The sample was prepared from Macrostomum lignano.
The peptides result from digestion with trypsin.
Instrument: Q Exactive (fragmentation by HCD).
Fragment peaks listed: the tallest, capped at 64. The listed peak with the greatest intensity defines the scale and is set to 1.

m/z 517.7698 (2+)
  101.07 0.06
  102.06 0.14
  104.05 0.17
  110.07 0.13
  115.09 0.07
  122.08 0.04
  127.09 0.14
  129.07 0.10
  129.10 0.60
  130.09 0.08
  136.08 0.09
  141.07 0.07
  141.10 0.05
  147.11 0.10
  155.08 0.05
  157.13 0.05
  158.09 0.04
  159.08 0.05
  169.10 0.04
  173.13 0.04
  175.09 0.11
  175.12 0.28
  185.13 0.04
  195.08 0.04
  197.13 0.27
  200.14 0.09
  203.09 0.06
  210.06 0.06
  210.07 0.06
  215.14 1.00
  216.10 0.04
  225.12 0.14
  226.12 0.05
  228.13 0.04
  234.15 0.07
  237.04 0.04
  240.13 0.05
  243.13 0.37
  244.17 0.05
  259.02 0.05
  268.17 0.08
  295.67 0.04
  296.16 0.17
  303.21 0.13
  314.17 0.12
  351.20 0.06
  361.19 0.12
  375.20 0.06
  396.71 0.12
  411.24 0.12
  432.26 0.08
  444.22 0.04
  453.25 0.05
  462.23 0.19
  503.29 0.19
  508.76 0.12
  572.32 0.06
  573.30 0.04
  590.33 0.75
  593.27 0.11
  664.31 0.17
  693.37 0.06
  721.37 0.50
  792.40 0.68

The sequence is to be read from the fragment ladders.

Precursor (2+) at m/z 517.7698: neutral mass 1033.525 Da.

Stepping through the y ions from the C-terminus, beginning from water plus a proton (19.018):
y1 147.11: +128.09 = K
y2 303.21: +156.10 = R
y3 432.26: +129.05 = E
y4 503.29: +71.03 = A
y5 590.33: +87.04 = S
y6 721.37: +131.04 = M
y7 792.40: +71.03 = A
From the final y ion to the whole peptide (MH+): 242.13 = a gap that could be E + L/I, or K + N

Start at 1.007 (a proton) and follow the b series from the N-terminus:
b2 243.13: +242.12 = a gap that could be E + L/I, or K + N
b3 314.17: +71.04 = A

So far the sequence reads (242.12 Da)AMSAERK, with masses in place of the unread parts.

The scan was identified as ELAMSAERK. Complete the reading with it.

Gap 242.12 -> EL (242.127)
Total: 1033.523 Da calculated, 1033.525 Da from the precursor.

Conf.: 0.99
Fragment matches: 215.14 (a2) | 590.33 (y5) | 792.40 (y7) | 129.10 (y1-H2O) | 721.37 (y6) | 243.13 (b2) | 503.29 (y4) | 104.05 (Imm-M) | 296.16 (b3-H2O) | 102.06 (a1) | 225.12 (b2-H2O) | 303.21 (y2) | 314.17 (b3) | 508.76 (p-H2O 2+) | 361.19 (y6 2+) | 396.71 (y7 2+) | 175.09 (internal AM-CO) | 147.11 (y1) | 130.09 (y1-NH3) | 432.26 (y3) | 141.07 (internal SA-H2O) | 572.32 (y5-H2O) | 203.09 (internal AM) | 157.13 (internal LA-CO) | 453.25 (y8 2+) | 159.08 (internal SA) | 185.13 (internal LA) | 444.22 (internal SAER) | 573.30 (y5-NH3) | 295.67 (y5 2+)